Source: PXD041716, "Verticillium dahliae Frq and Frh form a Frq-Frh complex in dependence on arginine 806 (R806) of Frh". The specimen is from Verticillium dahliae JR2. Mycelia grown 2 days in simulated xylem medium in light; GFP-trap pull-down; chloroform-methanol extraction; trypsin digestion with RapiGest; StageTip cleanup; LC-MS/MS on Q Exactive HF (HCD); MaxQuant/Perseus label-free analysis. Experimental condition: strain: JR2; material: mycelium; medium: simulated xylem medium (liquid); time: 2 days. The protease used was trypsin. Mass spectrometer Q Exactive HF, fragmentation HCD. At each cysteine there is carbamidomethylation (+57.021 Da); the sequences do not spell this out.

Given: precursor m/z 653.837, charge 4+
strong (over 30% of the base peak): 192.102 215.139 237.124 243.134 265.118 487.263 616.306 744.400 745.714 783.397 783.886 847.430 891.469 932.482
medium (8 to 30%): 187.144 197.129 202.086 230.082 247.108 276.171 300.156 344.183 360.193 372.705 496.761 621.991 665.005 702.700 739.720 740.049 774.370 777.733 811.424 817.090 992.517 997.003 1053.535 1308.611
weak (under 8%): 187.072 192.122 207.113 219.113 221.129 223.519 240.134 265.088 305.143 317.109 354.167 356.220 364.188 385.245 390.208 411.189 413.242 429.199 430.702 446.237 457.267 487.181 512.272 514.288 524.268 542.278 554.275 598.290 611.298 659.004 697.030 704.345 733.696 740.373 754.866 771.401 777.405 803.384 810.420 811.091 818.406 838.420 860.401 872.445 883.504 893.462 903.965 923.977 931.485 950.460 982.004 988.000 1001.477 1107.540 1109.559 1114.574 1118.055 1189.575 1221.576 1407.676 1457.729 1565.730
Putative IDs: {"YTLELEGLKGTVSNDTFKEPSQR": 0.99}
Mods: none; Backbone bonds with an ion: 19 of 22; Species: Verticillium dahliae; Observed mass: 2611.319 Da; Residues the ladder does not order: K9-G10, S21-R23
Fragment annotation: y4+ = 487.263, a2+ = 237.124, y5+ = 616.306, internal LE = 243.134, b2+ = 265.118, internal TL = 215.139, y6+ = 744.400, y7+ = 891.469, y15++ = 847.430, y17++ = 932.482, y20+++ = 745.714, internal TL-CO = 187.144, y19+++ = 702.700, b2-H2O+ = 247.108, y22+++ = 817.090, y8++ = 496.761, y18++ = 997.003, y6++ = 372.705, y8+ = 992.517, internal TLE = 344.183, internal LEG = 300.156, y17+++ = 621.991, y18+++ = 665.005, internal FK = 276.171, b3-H2O+ = 360.193, y14-H2O++ = 774.370, internal TL-H2O = 197.129, y11+ = 1308.611, y12++ = 704.345, y7++ = 446.237, y13++ = 754.866, y9+ = 1107.540, y18-H2O++ = 988.000, internal LEL = 356.220, internal TLEL = 457.267, internal LEGL = 413.242, internal EG = 187.072, internal ELEG = 429.199, y17-NH3++ = 923.977, internal SND = 317.109, y16++ = 903.965, y15-H2O++ = 838.420, y5-H2O+ = 598.290, y9++ = 554.275, y10+ = 1221.576, y20-NH3++ = 1109.559, y3+ = 390.208, y10++ = 611.298, y6-NH3++ = 364.188, y12+ = 1407.676